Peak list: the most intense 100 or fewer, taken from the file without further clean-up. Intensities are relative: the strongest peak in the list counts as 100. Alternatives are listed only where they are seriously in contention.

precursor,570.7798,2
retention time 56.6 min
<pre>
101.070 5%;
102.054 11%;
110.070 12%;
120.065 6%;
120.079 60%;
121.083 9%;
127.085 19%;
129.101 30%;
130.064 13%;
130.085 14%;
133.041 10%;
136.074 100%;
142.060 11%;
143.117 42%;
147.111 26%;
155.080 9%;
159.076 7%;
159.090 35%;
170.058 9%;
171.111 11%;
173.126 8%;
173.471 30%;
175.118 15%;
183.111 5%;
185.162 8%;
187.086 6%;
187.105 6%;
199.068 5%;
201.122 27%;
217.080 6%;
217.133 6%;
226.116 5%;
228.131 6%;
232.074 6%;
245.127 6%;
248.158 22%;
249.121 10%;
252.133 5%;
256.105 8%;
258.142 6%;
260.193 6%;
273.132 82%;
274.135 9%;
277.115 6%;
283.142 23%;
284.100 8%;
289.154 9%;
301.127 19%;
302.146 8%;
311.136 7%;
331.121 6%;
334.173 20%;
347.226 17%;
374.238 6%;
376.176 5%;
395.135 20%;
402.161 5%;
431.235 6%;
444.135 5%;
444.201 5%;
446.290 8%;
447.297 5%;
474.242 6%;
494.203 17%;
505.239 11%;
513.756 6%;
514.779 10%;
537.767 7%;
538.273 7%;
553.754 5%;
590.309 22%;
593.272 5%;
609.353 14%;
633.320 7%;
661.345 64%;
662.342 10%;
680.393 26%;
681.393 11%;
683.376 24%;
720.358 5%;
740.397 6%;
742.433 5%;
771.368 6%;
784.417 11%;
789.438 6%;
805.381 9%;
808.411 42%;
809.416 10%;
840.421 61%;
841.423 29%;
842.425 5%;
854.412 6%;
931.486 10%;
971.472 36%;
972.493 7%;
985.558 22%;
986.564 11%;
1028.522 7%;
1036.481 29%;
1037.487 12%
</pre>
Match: NWC[Carbamidomethyl]AYVVTK (very high, 99%)
Chemical formula: C52H77N13O14S
Precursor error: +1.5 ppm
Matched intensity: 40%
Backbone bonds with an ion: 8 of 8
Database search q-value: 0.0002
Neutral mass: 1139.545 Da
Peaks accounted for: 136.07 Imm-Y, 273.13 a2, 840.42 y7, 159.09 Imm-W, 129.10 y1-H2O, 841.42 y7+i, 680.39 y6, 147.11 y1, 248.16 y2, 395.14 int(C[Carbamidomethyl]AY), 334.17 int(AYV), 301.13 b2, 494.20 int(C[Carbamidomethyl]AYV), 347.23 y3, 130.09 y1-NH3, 609.35 y5, 505.24 y8-NH3²⁺, 681.39 y6+i, 133.04 Imm-C(cam), 274.14 a2+i, 446.29 y4, 284.10 b2-NH3, 513.76 y8²⁺, 842.43 y7+2i, 444.14 b3-NH3, 447.30 y4+i

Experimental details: The origin of the sample is Labeo rohita. Recorded for this sample: material: intestine tissue; treatment: vehicle (PBS injection); time: 48 hours post infection. Protein cleavage by trypsin. How were the spectra acquired? On Orbitrap Fusion, using HCD.